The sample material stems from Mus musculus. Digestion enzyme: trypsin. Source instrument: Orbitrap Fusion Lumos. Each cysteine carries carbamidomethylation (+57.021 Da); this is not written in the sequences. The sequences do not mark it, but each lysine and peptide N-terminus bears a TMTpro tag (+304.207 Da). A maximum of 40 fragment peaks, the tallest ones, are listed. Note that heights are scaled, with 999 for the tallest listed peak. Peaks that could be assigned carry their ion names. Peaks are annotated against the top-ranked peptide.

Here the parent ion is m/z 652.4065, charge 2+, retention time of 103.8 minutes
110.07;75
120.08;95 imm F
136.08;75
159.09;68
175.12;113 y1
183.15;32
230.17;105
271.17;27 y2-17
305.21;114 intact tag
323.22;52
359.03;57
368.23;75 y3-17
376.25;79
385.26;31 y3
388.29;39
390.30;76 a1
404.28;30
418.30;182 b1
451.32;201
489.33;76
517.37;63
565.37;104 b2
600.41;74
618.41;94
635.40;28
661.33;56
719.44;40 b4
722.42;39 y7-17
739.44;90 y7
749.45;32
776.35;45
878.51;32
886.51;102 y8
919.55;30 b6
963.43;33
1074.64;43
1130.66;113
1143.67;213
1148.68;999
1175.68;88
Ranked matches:
#1 IFPGLSPLR 99%
Theoretical neutral mass: 1302.7984 Da
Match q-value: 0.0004
Source protein: F-actin-uncapping protein LRRC16A (Carmil1, Q6EDY6)
Species: Mus musculus
Neutral mass: 1302.798 Da
Order not shown by the fragments: P3-G4, L5-S6, P7-L8
Likely also present: LVTMQIWDTAGQER (3+), giving b2 517.37; b3 618.41; y6 661.33; b4 749.45; y7 776.35